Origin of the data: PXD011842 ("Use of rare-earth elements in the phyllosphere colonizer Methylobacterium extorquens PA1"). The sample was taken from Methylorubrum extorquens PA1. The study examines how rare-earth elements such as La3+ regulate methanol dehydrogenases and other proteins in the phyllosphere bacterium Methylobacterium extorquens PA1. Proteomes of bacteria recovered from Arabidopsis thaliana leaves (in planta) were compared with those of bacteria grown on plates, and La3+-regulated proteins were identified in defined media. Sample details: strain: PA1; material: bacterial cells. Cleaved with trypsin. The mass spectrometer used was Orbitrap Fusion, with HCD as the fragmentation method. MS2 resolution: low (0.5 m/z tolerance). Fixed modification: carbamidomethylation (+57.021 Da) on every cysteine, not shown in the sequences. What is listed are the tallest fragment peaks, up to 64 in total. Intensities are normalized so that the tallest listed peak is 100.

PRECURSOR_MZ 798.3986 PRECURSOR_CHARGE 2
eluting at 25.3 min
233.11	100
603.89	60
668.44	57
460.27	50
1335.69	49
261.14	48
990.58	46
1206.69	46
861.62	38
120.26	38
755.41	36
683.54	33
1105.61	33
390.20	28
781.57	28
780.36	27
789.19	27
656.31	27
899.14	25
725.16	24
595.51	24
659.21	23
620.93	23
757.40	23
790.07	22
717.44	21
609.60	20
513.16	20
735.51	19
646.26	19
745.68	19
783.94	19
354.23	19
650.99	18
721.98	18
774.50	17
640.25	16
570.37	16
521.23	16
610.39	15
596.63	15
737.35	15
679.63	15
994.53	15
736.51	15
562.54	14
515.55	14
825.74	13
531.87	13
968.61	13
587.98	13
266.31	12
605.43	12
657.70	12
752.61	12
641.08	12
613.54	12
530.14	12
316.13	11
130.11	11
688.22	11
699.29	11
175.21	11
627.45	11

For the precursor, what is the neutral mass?
Using (m/z − 1.00728) × 2, the mass is 1594.783 Da.

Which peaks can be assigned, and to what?
460.27 = y4; 774.50 = y7 +QSV; 861.62 = y8 +S; 990.58 = y9 +E; 1105.61 = y10 +D; 1206.69 = y11 +T; 603.89 = y11(2+); 1335.69 = y12 +E; 668.44 = y12(2+); 261.14 = b2 +FL; 390.20 = b3 +E; 735.51 = b6 +TDE; 130.11 = y1-NH3; 717.44 = b6-H2O; 233.11 = a2

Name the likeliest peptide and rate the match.
FLETDESQSVGQKK
Certainty: near certain

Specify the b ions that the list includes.
b2, b3 and b6.